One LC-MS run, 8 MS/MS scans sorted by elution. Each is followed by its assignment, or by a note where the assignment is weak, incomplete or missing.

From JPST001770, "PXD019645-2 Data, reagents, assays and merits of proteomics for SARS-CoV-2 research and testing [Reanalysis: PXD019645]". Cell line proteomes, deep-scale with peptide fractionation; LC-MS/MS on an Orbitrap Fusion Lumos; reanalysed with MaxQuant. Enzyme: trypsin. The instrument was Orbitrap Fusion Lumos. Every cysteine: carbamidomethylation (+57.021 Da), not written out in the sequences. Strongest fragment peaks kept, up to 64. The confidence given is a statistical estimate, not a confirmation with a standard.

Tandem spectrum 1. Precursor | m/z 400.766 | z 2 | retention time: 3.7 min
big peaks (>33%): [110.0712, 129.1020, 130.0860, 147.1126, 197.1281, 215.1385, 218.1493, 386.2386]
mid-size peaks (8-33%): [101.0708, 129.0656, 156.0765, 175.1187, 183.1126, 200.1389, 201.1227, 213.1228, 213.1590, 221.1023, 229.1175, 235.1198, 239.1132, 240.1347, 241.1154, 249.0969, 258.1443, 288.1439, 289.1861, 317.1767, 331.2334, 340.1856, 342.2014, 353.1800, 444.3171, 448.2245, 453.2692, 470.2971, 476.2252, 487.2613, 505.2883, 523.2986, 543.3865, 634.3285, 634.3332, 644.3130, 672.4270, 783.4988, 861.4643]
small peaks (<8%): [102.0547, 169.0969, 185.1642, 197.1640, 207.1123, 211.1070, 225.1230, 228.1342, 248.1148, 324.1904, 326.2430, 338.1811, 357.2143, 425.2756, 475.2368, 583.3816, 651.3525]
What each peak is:
129.1020  y1-H2O
147.1126  y1
218.1493  y2
130.0860  y1-NH3
342.2014  EVI internal
672.4270  y6
331.2334  y3
240.1347  b2-H2O
200.1389  y2-H2O
543.3865  y5
470.2971  b4
340.1856  b3-NH3
453.2692  b4-NH3
444.3171  y4
241.1154  b2-NH3
201.1227  y2-NH3
258.1443  b2
357.2143  b3
583.3816  b5
102.0547  E immonium
324.1904  EVI-H2O internal
326.2430  VII internal
Proposed peptide: KEVIIAK, 0.99
Modifications: none
Molecular formula: C37H69N9O10
Explained intensity: 47%
Backbone bonds with an ion: 6 of 6
Residues whose order the peaks leave open: none

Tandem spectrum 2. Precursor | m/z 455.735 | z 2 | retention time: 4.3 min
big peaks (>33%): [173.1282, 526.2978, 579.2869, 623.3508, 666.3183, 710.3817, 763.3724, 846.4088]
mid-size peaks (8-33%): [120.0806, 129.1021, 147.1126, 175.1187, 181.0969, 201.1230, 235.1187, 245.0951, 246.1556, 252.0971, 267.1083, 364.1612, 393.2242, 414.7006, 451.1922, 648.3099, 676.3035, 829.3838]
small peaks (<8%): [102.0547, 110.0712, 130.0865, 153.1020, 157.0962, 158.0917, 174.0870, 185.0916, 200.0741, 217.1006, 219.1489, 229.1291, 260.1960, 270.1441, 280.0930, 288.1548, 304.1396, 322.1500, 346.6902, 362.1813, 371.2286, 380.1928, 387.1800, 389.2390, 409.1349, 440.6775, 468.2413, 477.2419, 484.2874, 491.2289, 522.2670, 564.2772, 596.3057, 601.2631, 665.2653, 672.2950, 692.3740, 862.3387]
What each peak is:
579.2869  y5-NH3
201.1230  y2-NH3
129.1021  y1-H2O
147.1126  y1
676.3035  b6-NH3
346.6902  y6-NH3++
130.0865  y1-NH3
468.2413  y4
596.3057  y5
288.1548  y3-NH3
174.0870  a2
692.3740  y6-NH3
Proposed peptide: NSLQYSAK, 0.70

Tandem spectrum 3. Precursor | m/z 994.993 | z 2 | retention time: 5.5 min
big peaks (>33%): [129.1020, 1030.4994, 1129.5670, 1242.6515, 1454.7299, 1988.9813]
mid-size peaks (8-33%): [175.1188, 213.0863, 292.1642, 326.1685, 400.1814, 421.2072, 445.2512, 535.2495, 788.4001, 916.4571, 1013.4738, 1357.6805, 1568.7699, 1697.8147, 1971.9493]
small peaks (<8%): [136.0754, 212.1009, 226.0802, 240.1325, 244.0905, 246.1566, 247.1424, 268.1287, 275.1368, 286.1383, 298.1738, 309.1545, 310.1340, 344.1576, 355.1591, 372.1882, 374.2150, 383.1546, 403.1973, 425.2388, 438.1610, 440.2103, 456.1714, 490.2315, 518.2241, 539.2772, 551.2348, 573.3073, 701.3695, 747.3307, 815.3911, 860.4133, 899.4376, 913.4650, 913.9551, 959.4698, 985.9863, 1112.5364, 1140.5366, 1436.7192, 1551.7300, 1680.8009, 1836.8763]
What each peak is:
1454.7299  y13
1030.4994  y9
1129.5670  y10
1988.9813  p
1242.6515  y11
788.4001  y7
421.2072  b3
1568.7699  y14
292.1642  b2
916.4571  y8
1357.6805  y12
1697.8147  y15
535.2495  b4
326.1685  PDI internal
445.2512  y4
213.0863  PD internal
1013.4738  y9-NH3
175.1188  y1
701.3695  y6
136.0754  Y immonium
573.3073  y5
747.3307  b6
403.1973  b3-H2O
246.1566  y2
1436.7192  y13-H2O
374.2150  y3
913.4650  y16++
860.4133  b7
518.2241  b4-NH3
1112.5364  y10-NH3
899.4376  y8-NH3
344.1576  QSQ internal
244.0905  EN internal
372.1882  KEN internal
425.2388  PDIV internal
275.1368  b2-NH3
212.1009  NP internal
440.2103  NPDI internal
226.0802  EN-H2O internal
539.2772  PDIVN internal
456.1714  ENPD internal
1680.8009  y15-NH3
985.9863  p-H2O++
Proposed peptide: YKENPDIVNQSQQAQAR, 0.99
Modifications: none
Molecular formula: C83H133N27O30
Explained intensity: 83%
Backbone bonds with an ion: 16 of 16
Residues whose order the peaks leave open: none

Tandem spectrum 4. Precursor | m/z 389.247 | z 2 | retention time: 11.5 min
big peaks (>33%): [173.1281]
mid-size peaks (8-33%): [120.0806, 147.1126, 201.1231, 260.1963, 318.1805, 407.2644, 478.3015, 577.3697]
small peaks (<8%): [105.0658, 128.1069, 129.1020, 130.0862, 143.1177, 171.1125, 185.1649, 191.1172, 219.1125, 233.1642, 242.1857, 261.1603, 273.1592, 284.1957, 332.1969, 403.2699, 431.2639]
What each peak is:
173.1281  a2
577.3697  y5
318.1805  VAF internal
260.1963  y2
120.0806  F immonium
478.3015  y4
147.1126  y1
407.2644  y3
201.1231  b2
171.1125  VA internal
129.1020  y1-H2O
219.1125  AF internal
233.1642  FL-CO internal
130.0862  y1-NH3
143.1177  VA-CO internal
242.1857  y2-H2O
191.1172  AF-CO internal
431.2639  IVAF internal
261.1603  FL internal
332.1969  AFL internal
284.1957  IVA internal
Proposed peptide: SIVAFLK, 0.50 or SLVAFLK, 0.50
The sequence fits with Ile and with Leu.

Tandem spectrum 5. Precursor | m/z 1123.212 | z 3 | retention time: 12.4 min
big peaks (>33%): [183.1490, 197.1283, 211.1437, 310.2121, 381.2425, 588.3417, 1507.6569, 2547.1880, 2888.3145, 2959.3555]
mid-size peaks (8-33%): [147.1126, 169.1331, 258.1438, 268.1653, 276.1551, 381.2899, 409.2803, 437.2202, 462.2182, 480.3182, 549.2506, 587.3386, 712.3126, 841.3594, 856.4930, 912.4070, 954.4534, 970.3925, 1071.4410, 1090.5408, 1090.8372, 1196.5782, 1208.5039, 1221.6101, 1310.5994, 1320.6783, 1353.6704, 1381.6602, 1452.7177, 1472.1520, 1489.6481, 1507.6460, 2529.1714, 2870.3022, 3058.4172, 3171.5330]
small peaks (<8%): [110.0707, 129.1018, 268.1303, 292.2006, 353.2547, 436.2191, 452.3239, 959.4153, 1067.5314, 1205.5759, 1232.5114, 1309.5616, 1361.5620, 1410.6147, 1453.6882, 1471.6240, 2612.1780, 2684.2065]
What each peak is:
310.2121  b3
2888.3145  y25
2959.3555  y26
1507.6569  y13
211.1437  PL internal
197.1283  b2
2547.1880  y22
183.1490  PL-CO internal
841.3594  y7
1208.5039  y10
409.2803  b4
169.1331  a2
2870.3022  y25-H2O
1071.4410  y9
3058.4172  y27
712.3126  y6
1489.6481  y13-H2O
549.2506  y5
268.1653  VAP internal
480.3182  b5
3171.5330  y28
462.2182  y4
276.1551  y2
970.3925  y8
258.1438  y2-H2O
2529.1714  y22-H2O
147.1126  y1
1320.6783  b12
1309.5616  y11
129.1018  y1-H2O
959.4153  y17-NH3++
110.0707  H immonium
292.2006  b3-H2O
1410.6147  y12
1453.6882  b26++
452.3239  a5
Proposed peptide: VPLVAPEDLRDDIIENAPTTHTEEYSGEEK, 0.99
Modifications: none
Molecular formula: C145H227N37O55
Explained intensity: 72%
Backbone bonds with an ion: 18 of 29
Residues whose order the peaks leave open: V1-P2, P6-D8, L9-D12, I13-A17, G27-E28

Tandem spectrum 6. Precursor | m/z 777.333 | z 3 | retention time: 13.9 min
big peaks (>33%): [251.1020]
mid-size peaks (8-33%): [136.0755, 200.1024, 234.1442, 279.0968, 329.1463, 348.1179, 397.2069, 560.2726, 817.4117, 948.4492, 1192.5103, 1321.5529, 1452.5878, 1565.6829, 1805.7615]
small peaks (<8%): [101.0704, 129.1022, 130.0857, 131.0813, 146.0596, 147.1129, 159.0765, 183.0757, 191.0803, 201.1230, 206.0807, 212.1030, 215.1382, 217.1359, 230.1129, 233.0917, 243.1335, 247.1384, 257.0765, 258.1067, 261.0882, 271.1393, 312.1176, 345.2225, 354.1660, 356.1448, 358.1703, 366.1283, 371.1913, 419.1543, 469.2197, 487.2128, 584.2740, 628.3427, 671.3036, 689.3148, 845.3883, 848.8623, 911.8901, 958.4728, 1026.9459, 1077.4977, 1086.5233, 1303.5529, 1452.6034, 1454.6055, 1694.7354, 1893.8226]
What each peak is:
251.1020  a2
348.1179  b3-H2O
1565.6829  y12
136.0755  Y immonium
279.0968  b2
1321.5529  y10
1192.5103  y9
234.1442  y2
1805.7615  y14-NH3
817.4117  y6
200.1024  AQ internal
948.4492  y7
329.1463  AQE internal
397.2069  y3
560.2726  y4
689.3148  y5
159.0765  SA internal
1452.6034  y11
258.1067  QE internal
129.1022  y1-H2O
366.1283  b3
1694.7354  y13
131.0813  SA-CO internal
419.1543  b4-H2O
230.1129  SAA internal
147.1129  y1
1303.5529  y10-H2O
1893.8226  y15
1077.4977  y8
101.0704  Q immonium
261.0882  b2-H2O
671.3036  y5-H2O
911.8901  y14++
371.1913  QEL internal
215.1382  EL-CO internal
130.0857  y1-NH3
212.1030  SAA-H2O internal
243.1335  EL internal
584.2740  KEYY internal
358.1703  SAAQ internal
271.1393  AAQ internal
Proposed peptide: DYSAAQELMEDEMKEYYSK, 0.99
Modifications: none
Molecular formula: C100H148N22O38S2
Explained intensity: 82%
Backbone bonds with an ion: 17 of 18
Residues whose order the peaks leave open: D1-Y2

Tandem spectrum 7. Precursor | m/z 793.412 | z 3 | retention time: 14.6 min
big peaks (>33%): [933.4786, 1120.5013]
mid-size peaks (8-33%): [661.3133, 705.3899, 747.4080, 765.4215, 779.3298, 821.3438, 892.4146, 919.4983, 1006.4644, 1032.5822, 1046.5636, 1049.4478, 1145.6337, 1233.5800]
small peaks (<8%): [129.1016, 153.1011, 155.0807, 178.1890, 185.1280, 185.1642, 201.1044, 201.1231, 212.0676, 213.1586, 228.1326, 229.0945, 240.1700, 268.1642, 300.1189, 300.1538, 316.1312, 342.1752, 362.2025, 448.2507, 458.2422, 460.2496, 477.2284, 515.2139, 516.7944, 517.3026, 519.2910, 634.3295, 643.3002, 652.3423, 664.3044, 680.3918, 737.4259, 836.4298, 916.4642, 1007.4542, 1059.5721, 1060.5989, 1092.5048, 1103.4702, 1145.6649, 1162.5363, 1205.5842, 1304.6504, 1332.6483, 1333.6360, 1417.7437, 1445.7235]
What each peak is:
933.4786  y9
1120.5013  b10
1145.6337  y11
779.3298  b7
1233.5800  b11
1046.5636  y10
892.4146  b8
705.3899  y7
1006.4644  b9
1103.4702  b10-NH3
1332.6483  b12
836.4298  y8
519.2910  y5
1304.6504  a12
664.3044  b6
1092.5048  a10
1205.5842  a11
229.0945  NN internal
1417.7437  a13
213.1586  IV internal
1445.7235  b13
316.1312  PMS internal
185.1642  IV-CO internal
448.2507  y4
228.1326  IN internal
342.1752  INN internal
916.4642  y9-NH3
458.2422  y9-H2O++
Proposed peptide: RGESSFDINNIVIPMSVAATTR, 0.99
Modifications: none
Molecular formula: C101H168N30O34S
Explained intensity: 66%
Backbone bonds with an ion: 12 of 21
Residues whose order the peaks leave open: R1-F6, S16-V17, A19-R22

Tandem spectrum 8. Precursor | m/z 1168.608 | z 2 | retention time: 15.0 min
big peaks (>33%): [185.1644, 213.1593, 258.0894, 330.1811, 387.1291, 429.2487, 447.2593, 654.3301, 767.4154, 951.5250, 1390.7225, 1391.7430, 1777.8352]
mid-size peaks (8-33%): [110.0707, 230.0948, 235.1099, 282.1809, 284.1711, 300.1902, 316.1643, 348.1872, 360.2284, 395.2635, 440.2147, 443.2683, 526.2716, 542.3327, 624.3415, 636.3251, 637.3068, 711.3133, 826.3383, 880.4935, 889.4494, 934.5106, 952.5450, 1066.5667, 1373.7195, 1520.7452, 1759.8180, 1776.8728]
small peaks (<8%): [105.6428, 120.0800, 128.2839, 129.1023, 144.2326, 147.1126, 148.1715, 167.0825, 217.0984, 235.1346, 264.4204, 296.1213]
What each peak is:
213.1593  b2
429.2487  b4-H2O
185.1644  a2
387.1291  PCE internal
447.2593  b4
951.5250  y8
258.0894  PC internal
767.4154  y6
654.3301  y5
637.3068  y5-NH3
360.2284  b3
1066.5667  y9
526.2716  y4
1776.8728  y15
1373.7195  y12-NH3
110.0707  H immonium
542.3327  b5-H2O
880.4935  y7
440.2147  PNLD internal
284.1711  y2
230.0948  PC-CO internal
934.5106  y8-NH3
711.3133  PCEPNL internal
120.0800  F immonium
147.1126  y1
129.1023  y1-H2O
Proposed peptide: VIFSIPCEPNLDALIQNQHK, 0.99
Modifications: only the fixed ones
Molecular formula: C104H166N28O31S
Explained intensity: 63%
Backbone bonds with an ion: 12 of 19
Residues whose order the peaks leave open: V1-I2, P6-L11, N17-Q18